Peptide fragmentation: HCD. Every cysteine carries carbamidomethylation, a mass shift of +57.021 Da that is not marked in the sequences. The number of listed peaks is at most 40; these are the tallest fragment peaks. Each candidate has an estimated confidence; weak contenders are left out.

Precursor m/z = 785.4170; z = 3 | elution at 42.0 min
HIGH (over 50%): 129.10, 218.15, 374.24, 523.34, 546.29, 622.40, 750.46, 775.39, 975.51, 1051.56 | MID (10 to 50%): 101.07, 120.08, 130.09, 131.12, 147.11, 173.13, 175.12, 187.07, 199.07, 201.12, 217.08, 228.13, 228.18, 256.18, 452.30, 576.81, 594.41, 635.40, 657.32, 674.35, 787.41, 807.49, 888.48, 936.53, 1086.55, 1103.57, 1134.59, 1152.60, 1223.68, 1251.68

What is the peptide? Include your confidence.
{"RVPVAVQGEDTVQSLTQGDGVAK": 0.99}

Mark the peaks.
{"b6": 622.40, "y8": 775.39, "b5": 523.34, "b7": 750.46, "y1-18": 129.10, "y6": 546.29, "y2": 218.15, "y10": 975.51, "b10": 1051.56, "y4": 374.24, "b11-18": 1134.59, "b4": 452.30, "y1": 147.11, "b2": 256.18, "b11": 1152.60, "y11-17": 1086.55, "imm. Q": 101.07, "a6": 594.41, "b9": 936.53, "y9": 888.48, "y7-17": 657.32, "a12": 1223.68, "b12": 1251.68, "int(GE)": 187.07, "y2-17": 201.12, "y1-17": 130.09, "b11^2": 576.81, "b8": 807.49, "y11": 1103.57, "int(VQ)": 228.13, "y7": 674.35, "int(DT)": 217.08, "a2": 228.18, "int(DT-18)": 199.07}

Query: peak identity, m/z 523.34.
The ion b5 accounts for m/z 523.34: the first 5 residues (RVPVA), charge 1+.